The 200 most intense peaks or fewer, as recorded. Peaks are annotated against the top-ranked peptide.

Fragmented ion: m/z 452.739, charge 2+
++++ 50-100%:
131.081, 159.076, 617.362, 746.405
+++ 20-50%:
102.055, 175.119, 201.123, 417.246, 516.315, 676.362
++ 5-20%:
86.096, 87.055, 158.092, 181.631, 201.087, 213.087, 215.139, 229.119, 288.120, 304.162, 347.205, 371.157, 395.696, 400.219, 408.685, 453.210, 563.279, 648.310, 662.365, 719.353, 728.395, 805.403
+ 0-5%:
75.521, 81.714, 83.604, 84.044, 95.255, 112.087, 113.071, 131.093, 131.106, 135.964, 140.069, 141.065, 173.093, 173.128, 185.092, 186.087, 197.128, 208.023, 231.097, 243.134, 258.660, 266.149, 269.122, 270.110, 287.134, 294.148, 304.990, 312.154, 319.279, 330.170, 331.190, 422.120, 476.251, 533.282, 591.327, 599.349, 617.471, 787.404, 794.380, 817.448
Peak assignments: y1+ = 175.119, y2+ = 304.162, y3+ = 417.246, y4+ = 516.315, y4++ = 258.660, y5+ = 617.362, y6+ = 746.405, y7+ = 817.448, b2+ = 159.076, b3+ = 288.120, y1-NH3+ = 158.092, y2-NH3+ = 287.134, y3-NH3+ = 400.219, y5-H2O+ = 599.349, y6-H2O+ = 728.395, b2-H2O+ = 141.065, b3-H2O+ = 270.110, b4-H2O+ = 371.157, a2+ = 131.081, int(AE-CO) = 173.093, int(TV-CO) = 173.128, int(AE) = 201.087, int(TV) = 201.123, int(ET-H2O) = 213.087, int(IE-CO) = 215.139, int(ET) = 231.097, int(IE) = 243.134, immonium E-H2O = 84.044, immonium L/I = 86.096, immonium E = 102.055, immonium R-NH3 = 112.087
Peptide call: SAETVIER (99%)
Modifications: none | Theoretical neutral mass: 903.4662 Da | Bonds covered: 7 of 7 | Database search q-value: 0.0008 | Observed mass: 903.463 Da | Stretches of unproven order: none

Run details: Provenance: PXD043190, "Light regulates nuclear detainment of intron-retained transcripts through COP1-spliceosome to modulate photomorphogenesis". Sample species: Arabidopsis thaliana. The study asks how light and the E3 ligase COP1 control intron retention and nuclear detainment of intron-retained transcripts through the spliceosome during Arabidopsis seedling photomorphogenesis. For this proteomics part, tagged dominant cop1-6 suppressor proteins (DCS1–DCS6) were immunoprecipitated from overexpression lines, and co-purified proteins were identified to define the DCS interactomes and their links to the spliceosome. Recorded for this sample: genotype: DCS3 overexpression (HA tag); treatment: immunoprecipitation bait DCS3 (HA tag). Protease used: trypsin. The instrument in this experiment was Orbitrap Fusion; ions were fragmented by HCD.